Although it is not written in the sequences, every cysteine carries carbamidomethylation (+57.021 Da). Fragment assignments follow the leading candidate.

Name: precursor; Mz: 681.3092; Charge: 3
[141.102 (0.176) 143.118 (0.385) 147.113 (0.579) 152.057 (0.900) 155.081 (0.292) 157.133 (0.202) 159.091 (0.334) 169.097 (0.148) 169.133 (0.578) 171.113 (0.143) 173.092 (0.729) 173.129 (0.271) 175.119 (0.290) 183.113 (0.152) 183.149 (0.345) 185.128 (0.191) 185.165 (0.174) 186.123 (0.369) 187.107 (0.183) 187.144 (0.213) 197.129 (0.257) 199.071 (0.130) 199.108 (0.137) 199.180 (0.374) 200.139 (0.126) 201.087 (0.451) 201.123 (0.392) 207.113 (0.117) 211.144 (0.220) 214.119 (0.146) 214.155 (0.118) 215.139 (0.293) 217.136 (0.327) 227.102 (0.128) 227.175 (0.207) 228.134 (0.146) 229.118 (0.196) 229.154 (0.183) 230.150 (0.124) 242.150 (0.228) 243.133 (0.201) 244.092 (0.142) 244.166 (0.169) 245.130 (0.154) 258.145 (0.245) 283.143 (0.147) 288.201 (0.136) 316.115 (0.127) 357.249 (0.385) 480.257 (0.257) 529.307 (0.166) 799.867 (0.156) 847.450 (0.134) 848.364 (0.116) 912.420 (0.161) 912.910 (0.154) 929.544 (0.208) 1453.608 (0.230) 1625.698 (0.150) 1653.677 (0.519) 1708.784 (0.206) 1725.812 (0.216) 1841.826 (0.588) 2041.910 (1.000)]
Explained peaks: no ion series assigned
Candidates, best first: unidentified

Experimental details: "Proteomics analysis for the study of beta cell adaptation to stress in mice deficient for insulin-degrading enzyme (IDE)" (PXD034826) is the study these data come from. Source organism: Mus musculus. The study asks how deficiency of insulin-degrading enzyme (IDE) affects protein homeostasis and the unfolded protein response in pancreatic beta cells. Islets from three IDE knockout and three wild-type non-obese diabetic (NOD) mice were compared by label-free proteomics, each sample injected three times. Sample details: strain: NOD; material: pancreatic islets. The peptides result from digestion with trypsin. These spectra were measured on timsTOF. The peak lists were processed by MaxQuant, which moves fragments of known charge to their 1+ m/z.